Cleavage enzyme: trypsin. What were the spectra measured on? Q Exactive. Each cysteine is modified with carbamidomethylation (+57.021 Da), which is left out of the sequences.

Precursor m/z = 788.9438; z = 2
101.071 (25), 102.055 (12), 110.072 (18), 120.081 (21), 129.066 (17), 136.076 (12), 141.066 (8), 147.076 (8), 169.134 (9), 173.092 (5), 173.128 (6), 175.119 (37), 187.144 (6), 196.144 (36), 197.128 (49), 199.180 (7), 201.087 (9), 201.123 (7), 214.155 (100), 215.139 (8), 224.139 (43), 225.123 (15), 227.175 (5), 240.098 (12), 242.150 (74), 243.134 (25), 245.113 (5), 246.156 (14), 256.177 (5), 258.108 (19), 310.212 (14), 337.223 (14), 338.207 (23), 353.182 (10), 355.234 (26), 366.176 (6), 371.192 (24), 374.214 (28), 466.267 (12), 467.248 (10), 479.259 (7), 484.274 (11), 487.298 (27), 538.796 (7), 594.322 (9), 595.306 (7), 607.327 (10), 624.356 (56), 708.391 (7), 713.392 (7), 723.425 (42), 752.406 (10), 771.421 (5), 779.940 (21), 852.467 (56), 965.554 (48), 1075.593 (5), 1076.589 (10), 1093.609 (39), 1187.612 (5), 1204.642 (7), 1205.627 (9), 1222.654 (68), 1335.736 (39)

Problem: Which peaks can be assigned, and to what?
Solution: a1 at 101.071; imm(E) at 102.055; imm(H) at 110.072; y1 at 175.119; internal-LI-CO at 199.180; a2 at 214.155; internal-IE-CO at 215.139; b2-H2O at 224.139; b2-NH3 at 225.123; internal-LI at 227.175; internal-EQ-H2O at 240.098; b2 at 242.150; internal-IE at 243.134; y2 at 246.156; internal-EQ at 258.108; b3-H2O at 337.223; b3-NH3 at 338.207; internal-IEQ-H2O at 353.182; b3 at 355.234; internal-EVH at 366.176; internal-IEQ at 371.192; y3 at 374.214; b4-H2O at 466.267; b4-NH3 at 467.248; internal-LEVH at 479.259; b4 at 484.274; y4 at 487.298; y9-NH3^2 at 538.796; b5-H2O at 594.322; b5-NH3 at 595.306; y5-NH3 at 607.327; y5 at 624.356; b6-NH3 at 708.391; y6 at 723.425; prec-H2O^2 at 779.940; y7 at 852.467; y8 at 965.554; y9-H2O at 1075.593; y9-NH3 at 1076.589; y9 at 1093.609; y10-H2O at 1204.642; y10-NH3 at 1205.627; y10 at 1222.654; y11 at 1335.736

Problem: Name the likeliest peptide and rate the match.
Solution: QLIEQLEVHIQAR
ID confidence: confident
Alternatives: none

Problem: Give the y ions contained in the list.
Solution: y1, y2, y3, y4, y5, y6, y7, y8, y9, y10 and y11.